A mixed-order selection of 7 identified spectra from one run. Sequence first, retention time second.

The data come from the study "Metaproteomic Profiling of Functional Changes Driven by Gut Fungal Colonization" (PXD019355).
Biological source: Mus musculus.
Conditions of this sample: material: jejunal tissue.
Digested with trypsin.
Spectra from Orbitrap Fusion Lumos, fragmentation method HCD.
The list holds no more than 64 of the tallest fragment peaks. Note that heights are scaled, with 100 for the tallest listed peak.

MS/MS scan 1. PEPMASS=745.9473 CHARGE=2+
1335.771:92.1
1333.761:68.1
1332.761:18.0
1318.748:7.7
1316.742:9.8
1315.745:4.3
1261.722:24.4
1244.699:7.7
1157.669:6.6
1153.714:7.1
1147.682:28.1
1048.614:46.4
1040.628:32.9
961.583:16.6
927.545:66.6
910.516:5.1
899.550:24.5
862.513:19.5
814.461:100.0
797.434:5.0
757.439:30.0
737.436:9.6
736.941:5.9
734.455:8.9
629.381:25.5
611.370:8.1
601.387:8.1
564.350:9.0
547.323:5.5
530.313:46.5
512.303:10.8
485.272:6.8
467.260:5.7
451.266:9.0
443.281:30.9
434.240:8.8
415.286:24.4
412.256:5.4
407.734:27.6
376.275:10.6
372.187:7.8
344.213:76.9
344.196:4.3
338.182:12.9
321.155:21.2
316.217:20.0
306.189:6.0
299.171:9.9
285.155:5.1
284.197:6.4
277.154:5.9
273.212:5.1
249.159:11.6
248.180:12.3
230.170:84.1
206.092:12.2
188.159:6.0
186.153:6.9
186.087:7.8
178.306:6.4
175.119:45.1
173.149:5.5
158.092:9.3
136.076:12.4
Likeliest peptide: [TMT6plex]-NVSVQGIIIYR
Conf.: secure
Explained peaks: 814.461: b6 | 230.170: cleaved tag | 344.213: b1 | 927.545: b7 | 530.313: b3 | 1048.614: y9 | 175.119: y1 | 1040.628: b8 | 443.281: b2 | 757.439: b5 | 1147.682: y10 | 629.381: b4 | 899.550: a7 | 415.286: a2 | 321.155: y2-NH3 | 316.217: a1 | 862.513: y7 | 961.583: y8 | 338.182: y2 | 136.076: Imm-Y | 249.159: IY-CO internal | 512.303: b3-H2O | 299.171: QGI internal | 737.436: prec-NH3 2+ | 158.092: y1-NH3 | 451.266: y3 | 564.350: y4 | 734.455: y6 | 434.240: y3-NH3 | 601.387: a4 | 611.370: b4-H2O | 186.087: QG internal | 372.187: SVQG internal | 1153.714: b9 | 284.197: GII internal | 736.941: prec-H2O 2+ | 277.154: IY internal | 547.323: y4-NH3 | 412.256: QGII internal | 910.516: b7-NH3 | 285.155: VQG internal | 797.434: b6-NH3
RT: 89.0 min

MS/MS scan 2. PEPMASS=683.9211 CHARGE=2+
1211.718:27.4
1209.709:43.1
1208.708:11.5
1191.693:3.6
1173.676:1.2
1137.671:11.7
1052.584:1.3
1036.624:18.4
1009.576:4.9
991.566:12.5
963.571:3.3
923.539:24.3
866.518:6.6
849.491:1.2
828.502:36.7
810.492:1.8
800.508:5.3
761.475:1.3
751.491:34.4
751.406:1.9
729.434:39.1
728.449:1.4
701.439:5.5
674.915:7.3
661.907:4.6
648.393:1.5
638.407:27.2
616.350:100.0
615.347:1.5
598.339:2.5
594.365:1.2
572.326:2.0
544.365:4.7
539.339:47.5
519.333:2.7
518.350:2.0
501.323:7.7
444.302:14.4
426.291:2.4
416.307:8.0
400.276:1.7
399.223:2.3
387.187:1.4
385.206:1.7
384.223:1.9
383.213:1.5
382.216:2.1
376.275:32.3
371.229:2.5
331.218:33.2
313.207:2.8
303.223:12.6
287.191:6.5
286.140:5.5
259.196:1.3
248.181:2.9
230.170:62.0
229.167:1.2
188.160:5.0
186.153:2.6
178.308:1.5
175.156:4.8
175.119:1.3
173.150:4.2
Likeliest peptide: [TMT6plex]-TLGDIVYK[TMT6plex]
Conf.: secure
Explained peaks: 616.350: b4 | 230.170: cleaved tag | 539.339: y2 | 729.434: b5 | 828.502: b6 | 751.491: y4 | 331.218: b1 | 376.275: y1 | 638.407: y3 | 923.539: y6 | 1036.624: y7 | 444.302: b2 | 303.223: a1 | 991.566: b7 | 416.307: a2 | 501.323: b3 | 674.915: prec-H2O 2+ | 866.518: y5 | 701.439: a5 | 286.140: LGD internal | 800.508: a6 | 963.571: a7 | 598.339: b4-H2O | 426.291: b2-H2O | 399.223: LGDI internal | 810.492: b6-H2O | 385.206: GDIV internal | 849.491: y5-NH3
RT: 83.7 min

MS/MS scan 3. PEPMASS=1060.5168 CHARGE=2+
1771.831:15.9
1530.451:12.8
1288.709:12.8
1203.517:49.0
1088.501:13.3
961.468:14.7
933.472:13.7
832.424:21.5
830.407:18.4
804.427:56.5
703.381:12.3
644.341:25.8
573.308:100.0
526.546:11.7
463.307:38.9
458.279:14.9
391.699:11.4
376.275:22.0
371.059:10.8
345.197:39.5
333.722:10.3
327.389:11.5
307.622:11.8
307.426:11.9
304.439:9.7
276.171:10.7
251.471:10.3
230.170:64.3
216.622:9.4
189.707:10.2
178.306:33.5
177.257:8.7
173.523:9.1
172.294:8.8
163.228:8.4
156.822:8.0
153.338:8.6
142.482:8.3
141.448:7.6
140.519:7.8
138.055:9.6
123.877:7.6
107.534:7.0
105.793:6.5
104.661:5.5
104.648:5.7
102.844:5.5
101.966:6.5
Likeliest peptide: [TMT6plex]-DLDAGEEEDIPEDSK[TMT6plex]
Conf.: secure
Explained peaks: 573.308: b3 | 230.170: cleaved tag | 804.427: y5 | 1203.517: b9 | 345.197: b1 | 463.307: y2 | 644.341: b4 | 376.275: y1 | 830.407: b6 | 458.279: b2 | 1088.501: b8
RT: 69.6 min

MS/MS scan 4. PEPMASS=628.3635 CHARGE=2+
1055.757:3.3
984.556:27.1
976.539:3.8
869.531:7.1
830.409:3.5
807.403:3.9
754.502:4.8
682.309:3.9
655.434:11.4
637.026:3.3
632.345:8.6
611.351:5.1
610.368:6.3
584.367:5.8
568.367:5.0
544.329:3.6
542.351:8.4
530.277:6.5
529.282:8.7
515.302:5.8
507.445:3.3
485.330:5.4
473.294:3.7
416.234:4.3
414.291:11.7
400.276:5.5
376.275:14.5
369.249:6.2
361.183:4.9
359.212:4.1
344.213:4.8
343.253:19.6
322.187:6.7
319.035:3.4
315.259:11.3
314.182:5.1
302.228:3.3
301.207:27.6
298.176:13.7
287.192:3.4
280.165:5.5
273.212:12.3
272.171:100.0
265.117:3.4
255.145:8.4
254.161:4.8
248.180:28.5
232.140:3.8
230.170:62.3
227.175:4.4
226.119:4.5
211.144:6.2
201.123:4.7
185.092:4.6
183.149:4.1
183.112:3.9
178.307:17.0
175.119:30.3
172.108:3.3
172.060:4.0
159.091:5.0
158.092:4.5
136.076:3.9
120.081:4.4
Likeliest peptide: [TMT6plex]-IAAGLVDDPR
Conf.: secure
Explained peaks: 272.171: y2 | 230.170: cleaved tag | 175.119: y1 | 984.556: b8 | 343.253: b1 | 414.291: b2 | 655.434: b5 | 315.259: a1 | 255.145: y2-NH3 | 542.351: b4 | 869.531: b7 | 485.330: b3 | 754.502: b6 | 254.161: y2-H2O | 158.092: y1-NH3
RT: 67.7 min

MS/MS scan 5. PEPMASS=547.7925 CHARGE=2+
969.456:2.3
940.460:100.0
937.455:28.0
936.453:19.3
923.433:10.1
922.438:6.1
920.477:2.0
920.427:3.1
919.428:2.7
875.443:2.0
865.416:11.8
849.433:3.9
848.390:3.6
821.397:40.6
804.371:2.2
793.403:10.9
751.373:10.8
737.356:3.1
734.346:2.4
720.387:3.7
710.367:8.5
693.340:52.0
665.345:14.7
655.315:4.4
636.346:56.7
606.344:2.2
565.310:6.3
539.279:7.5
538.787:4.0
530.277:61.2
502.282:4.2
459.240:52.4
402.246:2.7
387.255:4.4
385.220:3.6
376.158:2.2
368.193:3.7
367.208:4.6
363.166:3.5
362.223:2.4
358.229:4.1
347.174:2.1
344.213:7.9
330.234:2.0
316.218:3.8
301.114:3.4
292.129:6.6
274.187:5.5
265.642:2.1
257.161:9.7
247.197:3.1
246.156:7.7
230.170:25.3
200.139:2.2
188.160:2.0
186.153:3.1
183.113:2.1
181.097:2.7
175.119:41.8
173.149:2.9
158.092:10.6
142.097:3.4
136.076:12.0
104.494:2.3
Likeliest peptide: [TMT6plex]-NDAYQVR
Conf.: secure
Explained peaks: 530.277: b3 | 636.346: y5 | 459.240: b2 | 693.340: b4 | 175.119: y1 | 821.397: b5 | 230.170: cleaved tag | 665.345: a4 | 136.076: Imm-Y | 793.403: a5 | 751.373: y6 | 158.092: y1-NH3 | 257.161: y2-NH3 | 344.213: b1 | 539.279: prec-NH3 2+ | 292.129: YQ internal | 565.310: y4 | 274.187: y2 | 502.282: a3 | 538.787: prec-H2O 2+ | 316.218: a1 | 385.220: y3-NH3 | 363.166: AYQ internal | 402.246: y3 | 734.346: y6-NH3 | 804.371: b5-NH3
RT: 23.0 min

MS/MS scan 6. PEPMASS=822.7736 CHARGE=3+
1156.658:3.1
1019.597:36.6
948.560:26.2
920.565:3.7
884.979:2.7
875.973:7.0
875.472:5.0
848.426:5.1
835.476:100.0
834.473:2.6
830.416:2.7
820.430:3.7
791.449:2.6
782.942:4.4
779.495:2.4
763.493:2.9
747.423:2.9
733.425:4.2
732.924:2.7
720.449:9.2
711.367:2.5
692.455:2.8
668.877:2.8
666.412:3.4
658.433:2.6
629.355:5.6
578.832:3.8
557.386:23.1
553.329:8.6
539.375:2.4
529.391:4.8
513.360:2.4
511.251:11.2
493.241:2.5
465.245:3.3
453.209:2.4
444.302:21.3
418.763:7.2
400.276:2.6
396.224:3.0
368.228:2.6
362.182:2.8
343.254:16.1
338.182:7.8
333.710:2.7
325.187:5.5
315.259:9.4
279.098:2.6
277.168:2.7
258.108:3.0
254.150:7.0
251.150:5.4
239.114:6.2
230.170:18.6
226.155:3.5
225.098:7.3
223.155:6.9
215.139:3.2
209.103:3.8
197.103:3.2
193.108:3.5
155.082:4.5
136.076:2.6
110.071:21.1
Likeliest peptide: [TMT6plex]-LTLYDIAHTPGVAADLSHIET
Conf.: secure
Explained peaks: 835.476: b5 | 1019.597: b7 | 948.560: b6 | 557.386: b3 | 444.302: b2 | 110.071: Imm-H | 230.170: cleaved tag | 343.254: b1 | 511.251: PGVAAD internal | 315.259: a1 | 720.449: b4 | 338.182: LSH internal | 225.098: SH internal | 875.973: b15-H2O 2+ M+1 | 254.150: PGV internal | 223.155: HI-CO internal | 239.114: HT internal | 629.355: b9 2+ | 325.187: PGVA internal | 251.150: HI internal | 875.472: b15-H2O 2+ | 529.391: a3 | 155.082: PG internal | 209.103: AH internal | 578.832: b8 2+ | 920.565: a6 | 197.103: SH-CO internal | 215.139: TL internal | 1156.658: b8 | 258.108: AAD internal | 396.224: PGVAA internal | 668.877: b10-H2O 2+ | 692.455: a4 | 136.076: Imm-Y | 791.449: b13 2+ | 279.098: YD internal | 453.209: DLSH internal | 539.375: b3-H2O
RT: 115.5 min

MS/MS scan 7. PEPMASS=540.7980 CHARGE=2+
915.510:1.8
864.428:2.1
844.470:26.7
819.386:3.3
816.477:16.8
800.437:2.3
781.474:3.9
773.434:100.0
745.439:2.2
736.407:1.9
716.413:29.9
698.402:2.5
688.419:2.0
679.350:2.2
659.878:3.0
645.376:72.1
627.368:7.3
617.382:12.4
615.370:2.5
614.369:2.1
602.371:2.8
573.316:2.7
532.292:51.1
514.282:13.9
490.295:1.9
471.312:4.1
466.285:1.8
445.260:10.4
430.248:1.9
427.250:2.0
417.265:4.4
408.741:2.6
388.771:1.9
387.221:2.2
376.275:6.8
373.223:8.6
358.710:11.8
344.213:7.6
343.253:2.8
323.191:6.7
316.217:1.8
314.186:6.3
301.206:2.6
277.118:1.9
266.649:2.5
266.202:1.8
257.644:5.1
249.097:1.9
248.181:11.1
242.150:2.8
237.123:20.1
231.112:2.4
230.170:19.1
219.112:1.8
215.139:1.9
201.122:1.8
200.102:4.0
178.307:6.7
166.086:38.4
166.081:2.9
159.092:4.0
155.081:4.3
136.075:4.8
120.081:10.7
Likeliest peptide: [TMT6plex]-NTSLAGAAF
Conf.: secure
Explained peaks: 773.434: b6 | 645.376: b4 | 532.292: b3 | 166.086: y1 | 716.413: b5 | 844.470: b7 | 237.123: y2 | 230.170: cleaved tag | 816.477: a7 | 514.282: b3-H2O | 617.382: a4 | 120.081: Imm-F | 445.260: b2 | 344.213: b1 | 627.368: b4-H2O | 417.265: a2 | 200.102: AGA internal | 242.150: LAG internal | 698.402: b5-H2O | 745.439: a6 | 688.419: a5 | 427.250: b2-H2O | 316.217: a1 | 201.122: SL internal | 219.112: y2-H2O | 915.510: b8
RT: 82.0 min